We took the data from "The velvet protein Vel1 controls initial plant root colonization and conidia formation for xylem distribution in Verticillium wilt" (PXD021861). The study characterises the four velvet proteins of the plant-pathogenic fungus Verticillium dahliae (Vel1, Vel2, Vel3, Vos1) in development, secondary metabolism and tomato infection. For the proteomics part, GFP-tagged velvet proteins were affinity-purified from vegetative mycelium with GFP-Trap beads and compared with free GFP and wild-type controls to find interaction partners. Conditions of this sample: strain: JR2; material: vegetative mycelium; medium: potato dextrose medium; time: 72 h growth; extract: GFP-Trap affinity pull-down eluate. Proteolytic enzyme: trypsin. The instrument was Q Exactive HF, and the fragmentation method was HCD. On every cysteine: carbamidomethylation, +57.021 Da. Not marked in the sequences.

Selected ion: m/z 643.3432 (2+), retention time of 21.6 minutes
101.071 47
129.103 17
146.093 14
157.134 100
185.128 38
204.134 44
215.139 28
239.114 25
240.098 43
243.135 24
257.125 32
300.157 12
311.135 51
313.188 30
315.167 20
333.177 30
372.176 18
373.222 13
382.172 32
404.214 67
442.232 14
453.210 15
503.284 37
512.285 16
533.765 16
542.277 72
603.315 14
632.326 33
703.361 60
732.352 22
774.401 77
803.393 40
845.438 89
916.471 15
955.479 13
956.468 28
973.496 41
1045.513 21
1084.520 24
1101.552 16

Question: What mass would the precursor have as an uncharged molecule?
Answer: Subtract 1.00728 from the m/z and multiply the result by 2: 1284.672 Da.

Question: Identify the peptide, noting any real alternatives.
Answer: AIQQAAAEVAEGK, very high

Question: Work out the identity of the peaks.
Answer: 157.134: a2, 845.438: y9, 774.401: y8, 542.277: y11-H2O++, 404.214: y4, 703.361: y7, 101.071: immonium Q, 204.134: y2, 973.496: y10, 185.128: b2, 503.284: y5, 632.326: y6, 257.125: int(QQ), 333.177: y3, 313.188: b3, 956.468: y10-NH3, 1084.520: y11-NH3, 315.167: y3-H2O, 129.103: y1-H2O, 512.285: b5, 1101.552: y11, 955.479: y10-H2O, 300.157: int(AEV)
Another precursor seems to contribute: LEELAETEPTR (2+), giving 243.135: b2, 372.176: b3, 373.222: y3, 603.315: y5, 732.352: y6, 803.393: y7, 916.471: y8, 1045.513: y9